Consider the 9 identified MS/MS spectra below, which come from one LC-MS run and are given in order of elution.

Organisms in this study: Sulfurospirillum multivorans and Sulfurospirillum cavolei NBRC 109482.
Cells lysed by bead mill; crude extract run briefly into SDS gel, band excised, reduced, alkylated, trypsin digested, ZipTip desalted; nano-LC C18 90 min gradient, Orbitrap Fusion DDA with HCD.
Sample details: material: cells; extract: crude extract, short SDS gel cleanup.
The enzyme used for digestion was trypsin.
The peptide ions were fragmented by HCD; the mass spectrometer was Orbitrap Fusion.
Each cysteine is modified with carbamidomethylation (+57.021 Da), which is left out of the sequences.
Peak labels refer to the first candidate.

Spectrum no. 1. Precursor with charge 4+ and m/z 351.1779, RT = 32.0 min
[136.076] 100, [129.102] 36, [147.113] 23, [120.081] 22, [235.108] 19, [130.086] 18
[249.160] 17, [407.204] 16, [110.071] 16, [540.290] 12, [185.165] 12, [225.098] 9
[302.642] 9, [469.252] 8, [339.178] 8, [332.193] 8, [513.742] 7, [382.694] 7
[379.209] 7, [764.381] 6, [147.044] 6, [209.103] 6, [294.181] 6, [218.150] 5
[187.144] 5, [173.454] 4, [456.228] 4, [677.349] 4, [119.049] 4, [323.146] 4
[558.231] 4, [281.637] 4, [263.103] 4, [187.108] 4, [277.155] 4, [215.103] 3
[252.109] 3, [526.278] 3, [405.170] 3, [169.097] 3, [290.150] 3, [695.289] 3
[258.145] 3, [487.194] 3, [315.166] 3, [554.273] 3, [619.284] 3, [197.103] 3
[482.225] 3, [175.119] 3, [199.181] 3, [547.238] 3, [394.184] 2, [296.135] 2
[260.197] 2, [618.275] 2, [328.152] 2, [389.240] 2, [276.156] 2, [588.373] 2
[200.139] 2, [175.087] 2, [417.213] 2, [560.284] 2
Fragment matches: {"imm H": 110.071, "imm F": 120.081, "y1-H2O+": 129.102, "y1-NH3+": 130.086, "imm Y": 136.076, "y1+": 147.113, "internal VD-CO": 187.108, "internal SH-CO": 197.103, "y2-H2O+": 200.139, "internal HA": 209.103, "internal VD": 215.103, "y2+": 218.150, "internal SH": 225.098, "internal FS": 235.108, "a2+": 249.160, "internal HN": 252.109, "internal DF": 263.103, "b2+": 277.155, "internal SHA": 296.135, "y3-NH3+": 315.166, "internal AHN": 323.146, "y3+": 332.193, "y6++": 339.178, "y7++": 382.694, "internal AHNA": 394.184, "y8++": 456.228, "y4+": 469.252, "internal DFSH": 487.194, "y9++": 513.742, "y5+": 540.290, "y10-H2O++": 554.273, "y6+": 677.349, "y7+": 764.381}
ID: YLVDFSHAHNAK
How sure: high, 99%

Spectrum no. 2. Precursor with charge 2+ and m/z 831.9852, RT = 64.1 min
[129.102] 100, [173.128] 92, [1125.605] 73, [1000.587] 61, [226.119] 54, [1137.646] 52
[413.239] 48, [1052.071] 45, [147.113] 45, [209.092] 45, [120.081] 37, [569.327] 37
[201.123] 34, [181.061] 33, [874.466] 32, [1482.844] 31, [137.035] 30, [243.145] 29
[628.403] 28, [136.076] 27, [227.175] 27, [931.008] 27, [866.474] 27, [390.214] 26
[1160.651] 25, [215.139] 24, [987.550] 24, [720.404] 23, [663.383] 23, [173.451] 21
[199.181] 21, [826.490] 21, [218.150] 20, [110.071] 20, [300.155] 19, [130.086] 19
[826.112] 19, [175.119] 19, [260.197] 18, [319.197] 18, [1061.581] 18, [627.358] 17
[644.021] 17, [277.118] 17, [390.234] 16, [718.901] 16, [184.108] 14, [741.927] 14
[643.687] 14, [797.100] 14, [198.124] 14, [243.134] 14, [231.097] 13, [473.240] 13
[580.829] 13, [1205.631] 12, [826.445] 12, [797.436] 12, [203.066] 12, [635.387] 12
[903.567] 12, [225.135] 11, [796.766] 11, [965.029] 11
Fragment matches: {"imm H": 110.071, "y1-H2O+": 129.102, "y1-NH3+": 130.086, "y1+": 147.113, "a2+": 199.181, "y2-NH3+": 201.123, "y2+": 218.150, "b2+": 227.175, "internal LAD": 300.155, "y3+": 319.197, "y4+": 390.234, "b4+": 413.239, "y11++": 569.327, "b11++": 580.829, "a6+": 635.387, "b6+": 663.383, "y14++": 718.901, "b7+": 720.404, "y10+": 1000.587, "b10+": 1061.581, "y11+": 1137.646, "b11+": 1160.651}
ID: ILADIHGLPMVIATAK
How sure: high, 99%

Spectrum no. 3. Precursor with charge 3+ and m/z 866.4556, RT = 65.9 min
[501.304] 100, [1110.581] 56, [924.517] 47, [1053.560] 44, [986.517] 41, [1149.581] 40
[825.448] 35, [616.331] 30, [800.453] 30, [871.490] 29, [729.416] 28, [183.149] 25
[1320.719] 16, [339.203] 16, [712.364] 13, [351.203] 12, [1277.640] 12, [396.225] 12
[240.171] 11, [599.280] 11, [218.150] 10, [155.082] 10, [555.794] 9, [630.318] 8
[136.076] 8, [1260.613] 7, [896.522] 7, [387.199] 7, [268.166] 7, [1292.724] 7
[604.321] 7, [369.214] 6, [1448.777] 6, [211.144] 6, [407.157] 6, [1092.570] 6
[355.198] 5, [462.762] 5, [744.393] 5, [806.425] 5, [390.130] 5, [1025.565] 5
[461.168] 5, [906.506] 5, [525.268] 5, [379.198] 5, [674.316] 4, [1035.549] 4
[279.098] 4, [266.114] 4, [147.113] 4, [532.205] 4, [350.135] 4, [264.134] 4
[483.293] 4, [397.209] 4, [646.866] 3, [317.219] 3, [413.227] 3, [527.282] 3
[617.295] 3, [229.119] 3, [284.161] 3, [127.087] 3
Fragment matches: {"internal GP-CO": 127.087, "imm Y": 136.076, "y1+": 147.113, "internal GP": 155.082, "internal PI-CO": 183.149, "internal PI": 211.144, "y2+": 218.150, "internal DL": 229.119, "internal GPI": 268.166, "internal YD": 279.098, "internal PSV": 284.161, "y3+": 317.219, "internal PIQ": 339.203, "internal YDA": 350.135, "internal PSVA": 355.198, "b3+": 387.199, "internal GPIQ": 396.225, "internal EGPI": 397.209, "internal QYD": 407.157, "b7++": 413.227, "b8++": 462.762, "y5-H2O+": 483.293, "y5+": 501.304, "b9++": 527.282, "b10++": 555.794, "b5+": 599.280, "b11++": 604.321, "y6+": 616.331, "internal PIQYD": 617.295, "y12-H2O++": 630.318, "b6+": 712.364, "y7+": 729.416, "y14++": 744.393, "y8+": 800.453, "b14++": 806.425, "b7+": 825.448, "y9+": 871.490, "a8+": 896.522, "b8-H2O+": 906.506, "b8+": 924.517, "y10+": 986.517, "a9+": 1025.565, "b9-H2O+": 1035.549, "b9+": 1053.560, "b10-H2O+": 1092.570, "b10+": 1110.581, "y11+": 1149.581, "y12-NH3+": 1260.613, "y12+": 1277.640, "a12+": 1292.724, "b12+": 1320.719, "b13+": 1448.777}
ID: ETRPDLLVEGPIQYDAAIDPSVAK
How sure: high, 99%

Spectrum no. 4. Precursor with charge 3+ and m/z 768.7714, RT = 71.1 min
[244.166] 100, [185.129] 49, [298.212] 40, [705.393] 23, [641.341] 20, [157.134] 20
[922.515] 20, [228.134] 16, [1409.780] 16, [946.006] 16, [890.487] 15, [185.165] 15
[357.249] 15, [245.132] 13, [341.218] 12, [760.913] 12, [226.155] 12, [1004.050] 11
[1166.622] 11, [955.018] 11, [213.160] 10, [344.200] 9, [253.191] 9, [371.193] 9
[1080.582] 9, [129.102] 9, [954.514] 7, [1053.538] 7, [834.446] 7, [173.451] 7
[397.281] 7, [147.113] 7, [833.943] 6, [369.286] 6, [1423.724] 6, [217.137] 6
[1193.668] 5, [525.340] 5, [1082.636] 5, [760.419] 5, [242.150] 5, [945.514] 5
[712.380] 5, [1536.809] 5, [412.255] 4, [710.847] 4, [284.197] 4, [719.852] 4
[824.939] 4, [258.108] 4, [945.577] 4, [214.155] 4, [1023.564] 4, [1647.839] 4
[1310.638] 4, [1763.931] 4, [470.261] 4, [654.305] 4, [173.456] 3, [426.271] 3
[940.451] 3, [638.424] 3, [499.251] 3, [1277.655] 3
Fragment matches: {"y1-H2O+": 129.102, "y1+": 147.113, "a2+": 157.134, "b2+": 185.129, "internal IV-CO": 185.165, "internal IV": 213.160, "internal QL-CO": 214.155, "y2-H2O+": 226.155, "internal VQ": 228.134, "internal QL": 242.150, "y2+": 244.166, "internal EQ": 258.108, "internal AIV": 284.197, "b3+": 298.212, "internal IVQ": 341.218, "y3+": 357.249, "a4+": 369.286, "internal QLE": 371.193, "b4+": 397.281, "internal AIVQ": 412.255, "internal VQLE": 470.261, "internal QLEQ": 499.251, "b5+": 525.340, "b6+": 638.424, "y12++": 705.393, "y13-H2O++": 760.419, "y13-NH3++": 760.913, "y14-H2O++": 824.939, "y14++": 833.943, "y14++ 13C": 834.446, "y15++": 890.487, "y16-H2O++": 945.514, "y8+": 945.577, "y16-NH3++": 946.006, "y16++": 954.514, "y16++ 13C": 955.018, "y17++": 1004.050, "y9+": 1082.636, "y10-H2O+": 1193.668, "y12+": 1409.780}
ID: LAIVQLEQPTEHNFTLIIPK
How sure: high, 99%

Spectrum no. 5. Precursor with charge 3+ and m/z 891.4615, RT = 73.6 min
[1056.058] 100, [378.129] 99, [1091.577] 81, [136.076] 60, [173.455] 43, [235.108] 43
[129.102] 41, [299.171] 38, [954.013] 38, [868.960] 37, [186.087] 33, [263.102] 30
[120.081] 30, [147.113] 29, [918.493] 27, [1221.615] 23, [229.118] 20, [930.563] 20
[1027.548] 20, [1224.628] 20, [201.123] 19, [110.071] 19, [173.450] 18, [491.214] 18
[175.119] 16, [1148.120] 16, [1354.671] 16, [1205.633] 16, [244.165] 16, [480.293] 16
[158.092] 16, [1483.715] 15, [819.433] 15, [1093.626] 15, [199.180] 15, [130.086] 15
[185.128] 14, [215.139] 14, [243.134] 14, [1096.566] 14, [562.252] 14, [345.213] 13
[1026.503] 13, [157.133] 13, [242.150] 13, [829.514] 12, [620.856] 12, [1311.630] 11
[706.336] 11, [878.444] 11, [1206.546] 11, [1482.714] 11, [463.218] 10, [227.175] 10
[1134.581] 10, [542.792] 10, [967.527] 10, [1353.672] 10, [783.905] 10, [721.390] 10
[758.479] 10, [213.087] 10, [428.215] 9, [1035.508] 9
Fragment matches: {"imm H": 110.071, "imm F": 120.081, "y1-H2O+": 129.102, "y1-NH3+": 130.086, "y1+": 147.113, "internal LA-CO": 157.133, "internal LA": 185.128, "internal DL-CO": 201.123, "internal DL": 229.118, "a2+": 235.108, "internal LAG": 242.150, "b2+": 263.102, "b3+": 378.129, "a4+": 463.218, "y4+": 480.293, "b4+": 491.214, "b5+": 562.252, "y13++": 783.905, "y15++": 868.960, "y16++": 918.493, "y17++": 954.013, "y18++": 1027.548, "y19++": 1056.058, "y20++": 1091.577, "y21++": 1148.120, "y22++": 1205.633, "y10-NH3+": 1221.615}
ID: DFDLAGFAVGIAEKDEMNRLPHVK
How sure: fairly high, 90%

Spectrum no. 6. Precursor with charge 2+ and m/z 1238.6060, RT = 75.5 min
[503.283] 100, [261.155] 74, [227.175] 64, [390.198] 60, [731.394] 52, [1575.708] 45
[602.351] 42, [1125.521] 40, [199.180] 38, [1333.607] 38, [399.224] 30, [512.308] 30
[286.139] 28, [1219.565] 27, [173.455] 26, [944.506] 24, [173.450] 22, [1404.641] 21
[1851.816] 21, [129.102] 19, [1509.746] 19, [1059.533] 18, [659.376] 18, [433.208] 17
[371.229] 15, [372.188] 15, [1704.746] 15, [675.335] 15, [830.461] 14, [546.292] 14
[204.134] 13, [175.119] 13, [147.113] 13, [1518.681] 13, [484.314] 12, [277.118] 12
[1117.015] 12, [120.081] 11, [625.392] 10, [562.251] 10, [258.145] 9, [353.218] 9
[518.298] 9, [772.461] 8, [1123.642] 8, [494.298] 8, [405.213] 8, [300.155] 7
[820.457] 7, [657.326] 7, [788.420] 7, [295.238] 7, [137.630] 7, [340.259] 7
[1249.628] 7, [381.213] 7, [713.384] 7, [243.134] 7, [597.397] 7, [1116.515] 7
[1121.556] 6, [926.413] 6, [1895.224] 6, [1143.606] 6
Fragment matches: {"imm F": 120.081, "y1-H2O+": 129.102, "y1+": 147.113, "a2+": 199.180, "y2+": 204.134, "b2+": 227.175, "internal LE": 243.134, "y3+": 261.155, "internal FE": 277.118, "internal LEG": 300.155, "b3+": 340.259, "y4-H2O+": 372.188, "y4+": 390.198, "internal VLEG": 399.224, "b5-NH3+": 494.298, "y5+": 503.283, "y6+": 602.351, "y7-H2O+": 713.384, "y7+": 731.394, "y8+": 830.461, "y17++": 926.413, "y9+": 944.506, "y10+": 1059.533, "y21-NH3++": 1116.515, "y21-NH3++ 13C": 1117.015, "y11+": 1219.565, "y12+": 1333.607, "y13+": 1404.641, "y14+": 1518.681, "y15+": 1575.708, "y16+": 1704.746, "y17+": 1851.816}
ID: LIINGLFEGNANCDNVEVLEGGK as its M+1 isotope
How sure: fairly high, 90%

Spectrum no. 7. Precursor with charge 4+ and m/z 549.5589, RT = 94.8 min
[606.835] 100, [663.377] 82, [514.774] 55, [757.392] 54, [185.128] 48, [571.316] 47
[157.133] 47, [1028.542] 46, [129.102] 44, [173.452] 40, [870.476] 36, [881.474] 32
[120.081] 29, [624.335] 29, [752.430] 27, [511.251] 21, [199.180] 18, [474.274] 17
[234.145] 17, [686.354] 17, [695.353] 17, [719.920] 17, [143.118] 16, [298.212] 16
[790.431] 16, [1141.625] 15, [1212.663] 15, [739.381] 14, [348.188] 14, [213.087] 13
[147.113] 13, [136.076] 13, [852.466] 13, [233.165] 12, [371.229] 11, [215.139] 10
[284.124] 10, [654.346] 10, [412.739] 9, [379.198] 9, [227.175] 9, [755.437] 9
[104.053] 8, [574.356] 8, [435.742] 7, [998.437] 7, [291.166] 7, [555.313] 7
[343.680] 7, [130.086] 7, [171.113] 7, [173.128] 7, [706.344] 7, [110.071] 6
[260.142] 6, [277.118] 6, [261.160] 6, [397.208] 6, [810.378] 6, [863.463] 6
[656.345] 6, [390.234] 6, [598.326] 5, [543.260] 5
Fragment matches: {"imm M": 104.053, "imm F": 120.081, "y1-H2O+": 129.102, "y1-NH3+": 130.086, "imm Y": 136.076, "y1+": 147.113, "internal AL-CO": 157.133, "internal AL": 185.128, "internal LI-CO": 199.180, "internal PD": 213.087, "internal LT": 215.139, "internal LI": 227.175, "internal LF-CO": 233.165, "y2+": 234.145, "b2+": 260.142, "internal LF": 261.160, "internal FE": 277.118, "internal PDA": 284.124, "internal ALI": 298.212, "b6++": 343.680, "y3+": 348.188, "internal EKL": 371.229, "b7++": 379.198, "internal PDAL": 397.208, "b8++": 435.742, "b4+": 474.274, "y4+": 511.251, "y8++": 514.774, "y10-NH3++": 598.326, "y10++": 606.835, "y5+": 624.335, "y11++": 663.377, "b6+": 686.354, "y12++": 719.920, "b7-H2O+": 739.381, "y6+": 752.430, "y13++": 755.437, "b7+": 757.392, "b8-H2O+": 852.466, "y7-H2O+": 863.463, "b8+": 870.476, "y7+": 881.474, "y8+": 1028.542, "y9+": 1141.625, "y10+": 1212.663}
ID: MKLTPDALIALFEKLYNSK
How sure: high, 99%

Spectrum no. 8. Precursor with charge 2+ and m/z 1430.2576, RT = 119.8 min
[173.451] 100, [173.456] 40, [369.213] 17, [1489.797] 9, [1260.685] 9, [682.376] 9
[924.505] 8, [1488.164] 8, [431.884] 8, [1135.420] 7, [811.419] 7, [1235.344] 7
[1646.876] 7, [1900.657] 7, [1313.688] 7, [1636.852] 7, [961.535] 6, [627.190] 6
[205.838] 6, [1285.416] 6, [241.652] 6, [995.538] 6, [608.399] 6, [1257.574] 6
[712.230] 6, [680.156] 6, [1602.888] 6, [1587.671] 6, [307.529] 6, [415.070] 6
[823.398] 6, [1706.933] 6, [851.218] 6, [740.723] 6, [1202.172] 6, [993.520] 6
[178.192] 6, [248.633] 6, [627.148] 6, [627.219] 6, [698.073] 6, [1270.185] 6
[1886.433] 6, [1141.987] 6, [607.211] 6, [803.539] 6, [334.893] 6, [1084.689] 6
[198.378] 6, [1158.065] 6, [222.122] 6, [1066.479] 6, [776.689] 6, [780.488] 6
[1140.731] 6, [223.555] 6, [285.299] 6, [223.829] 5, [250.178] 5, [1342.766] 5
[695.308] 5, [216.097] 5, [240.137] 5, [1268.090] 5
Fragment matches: {"b4+": 369.213, "b7+": 682.376, "b8+": 811.419, "b9+": 924.505, "y8+": 961.535, "b10+": 995.538, "y11+": 1260.685}
ID: SPIAIAEEIATQFDLGEIFQEVTPIK
How sure: fairly high, 90%

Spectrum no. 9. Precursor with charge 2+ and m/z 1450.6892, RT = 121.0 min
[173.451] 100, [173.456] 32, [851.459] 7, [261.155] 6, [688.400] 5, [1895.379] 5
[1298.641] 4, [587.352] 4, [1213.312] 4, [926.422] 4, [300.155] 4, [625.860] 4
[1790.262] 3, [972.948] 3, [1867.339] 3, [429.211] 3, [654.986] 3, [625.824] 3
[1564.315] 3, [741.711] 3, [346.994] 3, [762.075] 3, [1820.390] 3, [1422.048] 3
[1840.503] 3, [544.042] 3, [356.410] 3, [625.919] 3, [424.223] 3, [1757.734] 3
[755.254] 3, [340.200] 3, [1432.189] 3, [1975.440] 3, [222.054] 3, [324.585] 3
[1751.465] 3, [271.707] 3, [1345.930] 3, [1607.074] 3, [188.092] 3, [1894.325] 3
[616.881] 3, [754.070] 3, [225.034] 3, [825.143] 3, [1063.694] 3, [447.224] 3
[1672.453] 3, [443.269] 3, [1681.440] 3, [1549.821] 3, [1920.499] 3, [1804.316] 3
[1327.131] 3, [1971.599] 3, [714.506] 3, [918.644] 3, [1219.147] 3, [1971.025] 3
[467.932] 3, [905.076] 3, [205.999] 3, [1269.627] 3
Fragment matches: {"y2+": 261.155, "b3+": 300.155, "b4-H2O+": 429.211, "b4+": 447.224, "y6+": 587.352, "y7+": 688.400, "y8+": 851.459, "b9+": 926.422, "y13+": 1298.641}
ID: EAVFYGTGTTAGSNVFGFDGAYTAAAINK
How sure: fairly high, 90%